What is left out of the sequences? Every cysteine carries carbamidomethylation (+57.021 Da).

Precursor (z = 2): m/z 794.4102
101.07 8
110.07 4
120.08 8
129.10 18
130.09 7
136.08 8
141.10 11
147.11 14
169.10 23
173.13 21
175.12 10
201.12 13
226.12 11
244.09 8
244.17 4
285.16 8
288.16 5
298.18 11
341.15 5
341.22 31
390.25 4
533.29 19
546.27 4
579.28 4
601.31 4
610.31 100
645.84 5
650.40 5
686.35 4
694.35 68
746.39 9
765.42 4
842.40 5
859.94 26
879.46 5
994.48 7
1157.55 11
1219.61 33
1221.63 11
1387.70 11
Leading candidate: SLPAPQDNDFLSRK
Assignment confidence: 99%
PTMs: none
Formula: C69H110N20O23
Mass error: +0.4 ppm
Share of listed intensity explained: 70%
Bonds covered: 9 of 13
Source protein: Receptor-interacting serine/threonine-protein kinase 2 (RIPK2, O43353)
Neutral mass: 1586.806 Da
Explained peaks: y(10)++ at 610.31 | y(12)++ at 694.35 | y(10) at 1219.61 | int. PA at 169.10 | a(2) at 173.13 | y(1)-H2O at 129.10 | y(1) at 147.11 | b(2) at 201.12 | int. PQ at 226.12 | y(12) at 1387.70 | b(3) at 298.18 | int. PA-CO at 141.10 | imm(Q) at 101.07 | int. QD at 244.09 | imm(F) at 120.08 | y(8) at 994.48 | y(1)-NH3 at 130.09 | y(7) at 879.46 | int. PQD at 341.15 | y(5) at 650.40 | y(3) at 390.25 | y(6) at 765.42 | y(10)-H2O++ at 601.31

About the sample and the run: Species: Homo sapiens. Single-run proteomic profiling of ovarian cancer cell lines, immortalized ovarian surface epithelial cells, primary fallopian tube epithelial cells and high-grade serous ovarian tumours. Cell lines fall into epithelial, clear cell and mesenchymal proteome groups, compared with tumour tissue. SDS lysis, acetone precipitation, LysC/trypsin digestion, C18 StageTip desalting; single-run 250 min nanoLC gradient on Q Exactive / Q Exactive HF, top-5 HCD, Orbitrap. Experimental condition: material: cell line; strain: DOV13. Proteins were proteolysed with trypsin. Acquired with HCD fragmentation.